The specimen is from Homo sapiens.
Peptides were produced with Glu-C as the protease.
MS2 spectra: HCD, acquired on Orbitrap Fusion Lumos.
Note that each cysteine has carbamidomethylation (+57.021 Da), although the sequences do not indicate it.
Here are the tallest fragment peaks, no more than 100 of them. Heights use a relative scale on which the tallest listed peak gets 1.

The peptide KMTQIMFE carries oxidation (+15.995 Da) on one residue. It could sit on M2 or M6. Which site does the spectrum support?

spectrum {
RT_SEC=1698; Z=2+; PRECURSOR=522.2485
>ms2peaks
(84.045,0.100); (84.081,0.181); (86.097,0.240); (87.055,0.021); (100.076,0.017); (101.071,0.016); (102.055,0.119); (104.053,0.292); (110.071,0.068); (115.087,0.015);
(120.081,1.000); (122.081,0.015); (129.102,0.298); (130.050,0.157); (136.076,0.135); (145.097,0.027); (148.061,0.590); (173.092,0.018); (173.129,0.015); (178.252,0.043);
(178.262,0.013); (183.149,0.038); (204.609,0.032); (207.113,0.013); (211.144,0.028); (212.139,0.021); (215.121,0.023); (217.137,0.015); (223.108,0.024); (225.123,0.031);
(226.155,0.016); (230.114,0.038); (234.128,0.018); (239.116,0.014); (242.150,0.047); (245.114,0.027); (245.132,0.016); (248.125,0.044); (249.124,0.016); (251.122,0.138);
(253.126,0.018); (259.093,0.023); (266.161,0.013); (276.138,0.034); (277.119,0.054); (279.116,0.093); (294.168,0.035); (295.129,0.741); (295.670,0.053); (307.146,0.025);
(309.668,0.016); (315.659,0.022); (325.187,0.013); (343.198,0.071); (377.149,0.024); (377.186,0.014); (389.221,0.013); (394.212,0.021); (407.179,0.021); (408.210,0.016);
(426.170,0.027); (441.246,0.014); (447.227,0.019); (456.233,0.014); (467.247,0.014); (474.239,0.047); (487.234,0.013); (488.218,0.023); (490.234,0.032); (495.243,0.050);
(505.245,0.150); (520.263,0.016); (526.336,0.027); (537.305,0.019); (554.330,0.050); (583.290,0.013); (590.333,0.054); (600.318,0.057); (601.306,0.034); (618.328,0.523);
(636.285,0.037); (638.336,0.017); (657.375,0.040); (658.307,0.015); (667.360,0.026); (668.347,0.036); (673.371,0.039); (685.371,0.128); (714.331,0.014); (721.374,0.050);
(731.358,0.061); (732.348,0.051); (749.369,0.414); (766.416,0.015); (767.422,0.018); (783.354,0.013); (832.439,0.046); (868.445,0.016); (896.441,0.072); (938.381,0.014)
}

It is M2, and not M6, that fits b2+ at 276.138, b4+ at 505.245 and b5+ at 618.328. The answer is M2, corresponding to KM[+15.9949]TQIMFE.

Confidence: confident, 99%
Marked peaks: 120.081 imm F; 295.129 y2+; 148.061 y1+; 618.328 b5+; 749.369 b6+; 104.053 imm M; 86.097 imm L/I; 84.081 imm K-NH3; 130.050 y1-H2O+; 505.245 b4+; 251.122 internal-MF-CO; 685.371 b6-CH4SO+; 102.055 imm E; 84.045 imm E-H2O; 279.116 internal-MF; 896.441 b7+; 343.198 internal-TQI; 731.358 b6-H2O+; 600.318 b5-H2O+; 277.119 y2-H2O+; 590.333 a5+; 732.348 b6-NH3+; 721.374 a6+; 554.330 b5-CH4SO+; 474.239 internal-TQIM; 242.150 internal-QI; 832.439 b7-CH4SO+; 230.114 internal-TQ; 601.306 b5-NH3+; 276.138 b2+; 490.234 internal-M[+15.9949]TQI; 426.170 y3+; 377.149 internal-M[+15.9949]TQ; 488.218 b4-NH3+; 212.139 b2-CH4SO+; 253.126 b4++; 309.668 b5++; 101.071 imm Q; 245.132 internal-IM; 868.445 a7+; 520.263 internal-QIMF; 217.137 internal-IM-CO; 441.246 b4-CH4SO+; 377.186 b3+; 325.187 internal-TQI-H2O; 487.234 b4-H2O+